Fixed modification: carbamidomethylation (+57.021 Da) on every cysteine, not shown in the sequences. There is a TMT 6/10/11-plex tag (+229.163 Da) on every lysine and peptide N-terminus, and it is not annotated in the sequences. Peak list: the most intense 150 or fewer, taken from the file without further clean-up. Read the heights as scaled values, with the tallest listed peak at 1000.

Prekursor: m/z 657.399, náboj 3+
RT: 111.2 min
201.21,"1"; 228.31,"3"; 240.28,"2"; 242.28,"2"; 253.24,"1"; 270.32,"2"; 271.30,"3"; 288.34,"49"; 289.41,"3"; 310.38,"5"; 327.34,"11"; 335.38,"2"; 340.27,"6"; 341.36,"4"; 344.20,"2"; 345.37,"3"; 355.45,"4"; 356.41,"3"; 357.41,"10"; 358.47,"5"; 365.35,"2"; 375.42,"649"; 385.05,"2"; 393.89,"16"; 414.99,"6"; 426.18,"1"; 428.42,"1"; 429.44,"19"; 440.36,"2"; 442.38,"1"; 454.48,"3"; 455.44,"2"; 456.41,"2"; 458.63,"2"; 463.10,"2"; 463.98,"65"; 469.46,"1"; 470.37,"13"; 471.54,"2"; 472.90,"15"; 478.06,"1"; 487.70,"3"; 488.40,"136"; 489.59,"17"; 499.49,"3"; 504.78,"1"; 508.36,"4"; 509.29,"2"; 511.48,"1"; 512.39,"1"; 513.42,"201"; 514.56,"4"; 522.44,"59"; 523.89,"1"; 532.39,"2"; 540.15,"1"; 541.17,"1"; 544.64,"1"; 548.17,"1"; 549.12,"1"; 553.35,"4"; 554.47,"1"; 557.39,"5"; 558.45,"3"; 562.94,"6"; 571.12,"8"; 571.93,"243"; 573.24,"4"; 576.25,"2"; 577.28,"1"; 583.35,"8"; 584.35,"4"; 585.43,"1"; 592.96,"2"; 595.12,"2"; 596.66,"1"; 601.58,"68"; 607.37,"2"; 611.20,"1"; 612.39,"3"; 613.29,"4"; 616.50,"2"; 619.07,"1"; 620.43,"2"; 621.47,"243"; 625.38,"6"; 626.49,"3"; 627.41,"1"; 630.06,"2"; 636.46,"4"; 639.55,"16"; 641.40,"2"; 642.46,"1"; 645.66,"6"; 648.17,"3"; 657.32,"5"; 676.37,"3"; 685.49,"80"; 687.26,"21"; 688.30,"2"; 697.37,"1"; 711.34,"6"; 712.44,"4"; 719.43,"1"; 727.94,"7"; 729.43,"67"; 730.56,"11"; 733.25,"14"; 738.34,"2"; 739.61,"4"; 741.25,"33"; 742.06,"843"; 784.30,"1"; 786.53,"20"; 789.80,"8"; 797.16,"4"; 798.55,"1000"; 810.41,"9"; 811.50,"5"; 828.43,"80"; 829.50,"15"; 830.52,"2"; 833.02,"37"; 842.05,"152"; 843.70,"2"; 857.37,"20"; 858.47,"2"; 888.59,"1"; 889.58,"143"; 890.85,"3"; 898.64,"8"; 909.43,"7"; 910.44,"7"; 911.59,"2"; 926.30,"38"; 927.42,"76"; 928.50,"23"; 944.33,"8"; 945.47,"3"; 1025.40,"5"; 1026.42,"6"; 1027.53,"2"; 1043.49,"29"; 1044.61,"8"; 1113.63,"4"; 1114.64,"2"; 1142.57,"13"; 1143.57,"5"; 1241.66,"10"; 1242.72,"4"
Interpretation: LNTEVASVVVQLLSIR 99%
Formula: C85[13C]4H157N22[15N]O26 | Calculated mass: 1969.1775 Da | Matched intensity: 85% | Bonds covered: 8 of 15 | From protein: Insulin receptor substrate 4 (IRS4, O14654) | Protein positions: 268-283 | Organism: Homo sapiens | Stretches of unproven order: L1-E4, V5-V8, I15-R16
Identified fragments:
y2+: 288.34
y3+: 375.42
y4+: 488.40
y5+: 601.58
y6+: 729.43
y7+: 828.43
b4+: 687.26
b8+: 1043.49
b8++: 522.44
b9++: 571.93
b10++: 621.47
b11++: 685.49
b12++: 742.06
b13++: 798.55
b14++: 842.05
b7-H2O+: 926.30
b8-H2O++: 513.42
b14-H2O++: 833.02
b15-H2O++: 889.58
y4+ iso1: 489.59
b4+ iso1: 688.30
y6+ iso1: 730.56
y7+ iso1: 829.50
b8+ iso1: 1044.61

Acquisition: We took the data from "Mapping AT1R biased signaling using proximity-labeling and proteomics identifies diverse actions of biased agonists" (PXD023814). The sample was prepared from Homo sapiens. The protease here was trypsin. The peptide ions were fragmented by CID. Fragment tolerance: 0.5 m/z.